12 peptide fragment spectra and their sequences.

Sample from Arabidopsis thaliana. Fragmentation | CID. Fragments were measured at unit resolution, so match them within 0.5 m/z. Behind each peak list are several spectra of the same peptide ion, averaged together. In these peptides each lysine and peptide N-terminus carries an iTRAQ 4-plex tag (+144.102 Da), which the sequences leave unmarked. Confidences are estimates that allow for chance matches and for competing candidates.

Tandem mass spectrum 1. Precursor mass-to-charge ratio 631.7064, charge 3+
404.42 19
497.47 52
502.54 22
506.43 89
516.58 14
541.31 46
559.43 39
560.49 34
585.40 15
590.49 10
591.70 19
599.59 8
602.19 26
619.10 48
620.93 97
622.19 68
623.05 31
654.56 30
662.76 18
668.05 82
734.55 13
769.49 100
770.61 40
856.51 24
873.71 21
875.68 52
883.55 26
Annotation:
y3+ +LHK	541.31
y4+ +I	654.56
y5+ +D	769.49
y10++	668.05
b4+	559.43
b8++	506.43
b7-H2O+	856.51
y5+ 13C	770.61
Suggested sequence: ATEIITTHIDILHK
P(correct): 0.90
Chemical formula: C80[13C]6H145N21[15N]2O24 | Backbone bonds with an ion: 5 of 13

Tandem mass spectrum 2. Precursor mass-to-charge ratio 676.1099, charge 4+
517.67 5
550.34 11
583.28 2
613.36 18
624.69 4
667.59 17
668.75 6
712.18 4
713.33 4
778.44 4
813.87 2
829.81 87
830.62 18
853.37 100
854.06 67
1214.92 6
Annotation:
y4+	550.34
y6+ +VE	778.44
y16+++	624.69
y23+++	829.81
b14++	712.18
b16++ +RE	854.06
b17+++ +E	613.36
Suggested sequence: AGFGALGIRPSPPGREESVEEFVR
P(correct): 0.90
Chemical formula: C117[13C]3H189N34[15N]O36 | Backbone bonds with an ion: 7 of 23

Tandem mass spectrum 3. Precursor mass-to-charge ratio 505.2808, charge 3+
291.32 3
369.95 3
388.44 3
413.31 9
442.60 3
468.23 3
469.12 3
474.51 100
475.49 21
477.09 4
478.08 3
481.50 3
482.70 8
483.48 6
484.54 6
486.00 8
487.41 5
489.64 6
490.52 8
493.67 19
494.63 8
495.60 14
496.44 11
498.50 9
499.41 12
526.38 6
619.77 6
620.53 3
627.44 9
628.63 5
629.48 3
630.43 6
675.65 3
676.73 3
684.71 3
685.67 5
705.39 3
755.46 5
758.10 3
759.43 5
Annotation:
y3+ +HTR	413.31
y4+ +L	526.38
y5+ +T	627.44
y6+ +Q	755.46
b3+ +LLQ	499.41
b4+ +M	630.43
b5+ +E	759.43
Suggested sequence: LLQMEQTLHTR
P(correct): 0.99
Chemical formula: C62[13C]3H112N19[15N]O19S | Backbone bonds with an ion: 6 of 10

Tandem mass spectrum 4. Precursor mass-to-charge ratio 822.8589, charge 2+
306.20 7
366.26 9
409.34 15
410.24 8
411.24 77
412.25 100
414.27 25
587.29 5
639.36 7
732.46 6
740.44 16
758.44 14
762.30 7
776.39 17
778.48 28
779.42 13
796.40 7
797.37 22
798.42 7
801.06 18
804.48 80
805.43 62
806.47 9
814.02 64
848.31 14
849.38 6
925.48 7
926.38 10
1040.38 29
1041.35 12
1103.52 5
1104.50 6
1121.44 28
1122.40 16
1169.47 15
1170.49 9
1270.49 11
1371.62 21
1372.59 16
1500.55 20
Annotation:
y5+	639.36
y7+ +SA	797.37
y8+ +E	926.38
y9+ +N	1040.38
y10+ +E	1169.47
y11+ +T	1270.49
y12+ +T	1371.62
b6+	848.31
b9+ +SAN(deam)	1121.44
b4-H2O+	587.29
b9-H2O+	1103.52
b9-NH3+	1104.50
parent-H2O++	814.02
y7+ 13C	798.42
b6+ 13C	849.38
y9+ 13C	1041.35
b9+ 13C	1122.40
y10+ 13C	1170.49
y12+ 13C	1372.59
Suggested sequence: ETTENESAN(deam)EGYR
P(correct): 0.95
Chemical formula: C63[13C]3H101N18[15N]O30 | Backbone bonds with an ion: 8 of 12

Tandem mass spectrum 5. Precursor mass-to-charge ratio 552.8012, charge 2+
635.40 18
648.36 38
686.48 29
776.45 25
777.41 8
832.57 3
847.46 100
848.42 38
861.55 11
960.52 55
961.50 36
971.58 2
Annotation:
y6+	648.36
y7+ +Q	776.45
y8+ +A	847.46
y7+ 13C	777.41
y8+ 13C	848.42
Suggested sequence: IAQAEAMAR
P(correct): 0.90
Chemical formula: C43[13C]3H81N14[15N]O14S | Backbone bonds with an ion: 3 of 8

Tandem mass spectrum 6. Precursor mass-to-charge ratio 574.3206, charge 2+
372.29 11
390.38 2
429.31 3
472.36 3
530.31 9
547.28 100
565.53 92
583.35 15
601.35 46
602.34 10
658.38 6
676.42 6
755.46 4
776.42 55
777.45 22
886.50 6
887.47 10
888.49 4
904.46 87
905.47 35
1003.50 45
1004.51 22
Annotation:
y5+	547.28
y7+ +TQ	776.42
y8+ +Q	904.46
b2+ +VQ	372.29
b4+ +TQ	601.35
b6+ +PG	755.46
y5-NH3+	530.31
y6-NH3+	658.38
y8-H2O+	886.50
y8-NH3+	887.47
b4-H2O+	583.35
parent-H2O++	565.53
b4+ 13C	602.34
y7+ 13C	777.45
y8-NH3+ 13C	888.49
y8+ 13C	905.47
Suggested sequence: VQTQPGFAR
P(correct): 0.99
Chemical formula: C48[13C]3H82N15[15N]O14 | Backbone bonds with an ion: 4 of 8

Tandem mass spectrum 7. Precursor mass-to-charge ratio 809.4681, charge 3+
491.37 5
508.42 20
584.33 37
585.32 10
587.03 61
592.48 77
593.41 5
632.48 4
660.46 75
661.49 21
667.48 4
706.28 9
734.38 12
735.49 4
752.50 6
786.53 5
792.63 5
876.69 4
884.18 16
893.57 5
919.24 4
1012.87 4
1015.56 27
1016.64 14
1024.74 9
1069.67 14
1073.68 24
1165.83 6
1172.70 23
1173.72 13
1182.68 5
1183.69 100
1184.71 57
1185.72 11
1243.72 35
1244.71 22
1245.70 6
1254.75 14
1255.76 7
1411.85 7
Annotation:
y3+ +EAK	491.37
y9+	1015.56
y9++	508.42
y11+ +PA	1183.69
y12+ +A	1254.75
y18++	884.18
b5+	660.46
b10+	1073.68
b11+ +V	1172.70
b11++	587.03
b12+ +A	1243.72
b14+ +PA	1411.85
y10-NH3+	1069.67
a5+	632.48
y11++ or y4+	592.48
y14++ or b14++	706.28
y6+ or y15++	734.38
b5+ 13C	661.49
b11+ 13C	1173.72
y11+ 13C	1184.71
b12+ 13C	1244.71
y12+ 13C	1255.76
Suggested sequence: VFVGLPTTGGVAPAPAIAATEAK
P(correct): 0.90
Chemical formula: C106[13C]6H184N26[15N]2O31 | Backbone bonds with an ion: 6 of 22

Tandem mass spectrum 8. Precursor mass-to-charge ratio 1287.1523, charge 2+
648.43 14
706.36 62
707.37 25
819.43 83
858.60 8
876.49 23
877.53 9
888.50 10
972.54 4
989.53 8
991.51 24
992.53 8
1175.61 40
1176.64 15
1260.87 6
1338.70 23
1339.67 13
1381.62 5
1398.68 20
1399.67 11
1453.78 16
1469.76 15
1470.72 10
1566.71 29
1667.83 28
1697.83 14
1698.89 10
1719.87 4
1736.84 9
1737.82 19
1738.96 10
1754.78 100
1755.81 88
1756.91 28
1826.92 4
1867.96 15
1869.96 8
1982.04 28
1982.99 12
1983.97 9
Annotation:
y4+	648.43
y6+ +EV	876.49
y7+ +D	991.51
y9+ +AL	1175.61
y10+ +Y	1338.70
y12+ +NN	1566.71
y13+ +T	1667.83
y14+ +S	1754.78
y15+ +I	1867.96
y16+ +N	1982.04
b5+	706.36
b6+ +I	819.43
b11+	1398.68
b12+ +A	1469.76
b14+ +LD	1697.83
b15+ +E	1826.92
y6-H2O+	858.60
y14-H2O+	1736.84
y14-NH3+	1737.82
b7-H2O+	888.50
b8-H2O+	989.53
b11-NH3+	1381.62
b5+ 13C	707.37
y6+ 13C	877.53
y7+ 13C	992.53
y9+ 13C	1176.64
y10+ 13C	1339.67
b11+ 13C	1399.67
b12+ 13C	1470.72
b14+ 13C	1698.89
y14-NH3+ 13C	1738.96
y14+ 13C	1755.81
y16+ 13C	1982.99
Suggested sequence: VNYANISTNNYALDEVEEVK
P(correct): 0.99
Chemical formula: C107[13C]6H177N27[15N]2O39 | Backbone bonds with an ion: 12 of 19

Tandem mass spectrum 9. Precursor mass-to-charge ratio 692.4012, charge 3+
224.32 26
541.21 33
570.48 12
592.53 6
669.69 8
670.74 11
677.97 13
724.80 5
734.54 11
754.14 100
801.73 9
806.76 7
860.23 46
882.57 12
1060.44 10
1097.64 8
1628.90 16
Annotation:
y2++ +KR	224.32
y5+ +TAD	734.54
y11++	754.14
y13++ +VI	860.23
b8++	541.21
b13+	1628.90
y8-H2O++	570.48
y12-H2O++	801.73
b13-NH3++	806.76
Suggested sequence: IVVIPDHYIFTADKR
P(correct): 0.90
Chemical formula: C92[13C]6H155N23[15N]2O24 | Backbone bonds with an ion: 5 of 14

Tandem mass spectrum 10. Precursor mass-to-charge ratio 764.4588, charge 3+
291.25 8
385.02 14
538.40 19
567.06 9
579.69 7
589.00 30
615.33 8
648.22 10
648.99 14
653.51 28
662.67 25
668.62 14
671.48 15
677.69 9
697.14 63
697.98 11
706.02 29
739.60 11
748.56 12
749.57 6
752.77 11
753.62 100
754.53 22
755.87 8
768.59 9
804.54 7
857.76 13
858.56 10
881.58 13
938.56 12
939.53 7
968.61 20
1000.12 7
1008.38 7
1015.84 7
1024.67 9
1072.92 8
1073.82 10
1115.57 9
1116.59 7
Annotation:
y1+ +K	291.25
y5+	671.48
y6+ +P	768.59
y6++	385.02
y7+ +L	881.58
y8+ +S	968.61
y9+ +F	1115.57
y17++	1024.67
b4+	615.33
b7+ +PLI	938.56
b8++ +H	538.40
b9++ +T	589.00
b10++ +F	662.67
b11++ +S	706.02
y11-H2O++	668.62
y17-H2O++	1015.84
b11-H2O++	697.14
b12-H2O++	753.62
b10-H2O++ or y5-H2O+	653.51
b7+ 13C	939.53
y9+ 13C	1116.59
Suggested sequence: VIEEPLIHTFSLPPALVK
P(correct): 0.99
Chemical formula: C104[13C]6H179N23[15N]2O27 | Backbone bonds with an ion: 10 of 17

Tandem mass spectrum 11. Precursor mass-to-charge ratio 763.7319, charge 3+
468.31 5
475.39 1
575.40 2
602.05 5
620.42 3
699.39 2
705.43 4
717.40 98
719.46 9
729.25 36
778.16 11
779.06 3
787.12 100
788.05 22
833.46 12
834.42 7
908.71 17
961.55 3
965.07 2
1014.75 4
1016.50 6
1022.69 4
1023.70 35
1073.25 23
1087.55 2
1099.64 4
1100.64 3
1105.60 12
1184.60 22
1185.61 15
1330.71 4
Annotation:
y6+	620.42
y7+ +P	717.40
y10+ +ALD	1016.50
y11+ +A	1087.55
y12+ +P	1184.60
y16++	908.71
y18++ +TE	1023.70
b4+	575.40
b6+ +EE	833.46
b7+ +K	1105.60
b8++ +P	602.05
b12++	787.12
b17++	1022.69
y7-H2O+	699.39
b12-H2O++	778.16
y13++ or b11++	729.25
b6+ 13C	834.42
Suggested sequence: VTETEEKPAALDPSSEAAR
P(correct): 0.99
Chemical formula: C91[13C]6H161N25[15N]2O36 | Backbone bonds with an ion: 10 of 18

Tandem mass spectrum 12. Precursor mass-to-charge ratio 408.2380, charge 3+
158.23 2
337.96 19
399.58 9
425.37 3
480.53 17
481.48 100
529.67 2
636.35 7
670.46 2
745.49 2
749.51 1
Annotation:
y6+	636.35
y7+ +I	749.51
b4++	337.96
b5+ +A	745.49
b7++ +SE	481.48
Suggested sequence: GKISASESR
P(correct): 0.99
Chemical formula: C45[13C]6H91N15[15N]2O17 | Backbone bonds with an ion: 5 of 8